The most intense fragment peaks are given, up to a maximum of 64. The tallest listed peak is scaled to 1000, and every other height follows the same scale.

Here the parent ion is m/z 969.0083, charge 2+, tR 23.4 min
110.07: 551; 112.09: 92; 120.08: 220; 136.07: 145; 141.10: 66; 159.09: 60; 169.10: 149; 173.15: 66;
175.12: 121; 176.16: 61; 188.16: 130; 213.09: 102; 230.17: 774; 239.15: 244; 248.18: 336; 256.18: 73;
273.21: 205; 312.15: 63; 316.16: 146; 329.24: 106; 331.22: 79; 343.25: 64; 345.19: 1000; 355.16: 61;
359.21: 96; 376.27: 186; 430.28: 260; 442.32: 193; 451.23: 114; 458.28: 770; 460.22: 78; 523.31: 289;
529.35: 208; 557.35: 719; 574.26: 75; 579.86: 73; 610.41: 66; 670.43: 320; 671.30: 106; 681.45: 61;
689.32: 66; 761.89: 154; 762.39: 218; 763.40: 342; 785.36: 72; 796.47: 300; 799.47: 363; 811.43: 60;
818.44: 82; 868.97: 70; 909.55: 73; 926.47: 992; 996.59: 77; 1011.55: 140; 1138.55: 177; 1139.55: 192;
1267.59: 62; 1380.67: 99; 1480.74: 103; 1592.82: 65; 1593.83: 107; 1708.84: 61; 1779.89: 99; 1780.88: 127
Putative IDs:
- (tmt)-DLVIEPDVRPAFSSY (secure, 99%)
Elemental formula: C86[13C]4H138N19[15N]O27; Calculated monoisotopic mass: 1936.0145 Da; Error: -6.4 ppm; Intensity explained: 59%; Bonds covered: 7 of 14; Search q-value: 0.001; Observed mass: 1936.002 Da
What each peak is:
  112.09 imm(R-NH3)
  120.08 imm(F)
  136.07 imm(Y)
  141.10 int(PA-CO)
  169.10 int(PA)
  213.09 int(PD)
  230.17 cleaved tag
  256.18 int(VR)
  312.15 int(PDV)
  316.16 int(PAF)
  345.19 b1
  430.28 a2
  458.28 b2
  529.35 a3
  557.35 b3
  670.43 b4
  671.30 y6
  799.47 b5
  926.47 y8
  1011.55 b7
  1138.55 y10
  1139.55 y10 M+1
  1267.59 y11
  1380.67 y12
  1592.82 y14
  1593.83 y14 M+1

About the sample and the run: The peptides come from proteins digested with trypsin. MS2 fragmentation method: HCD.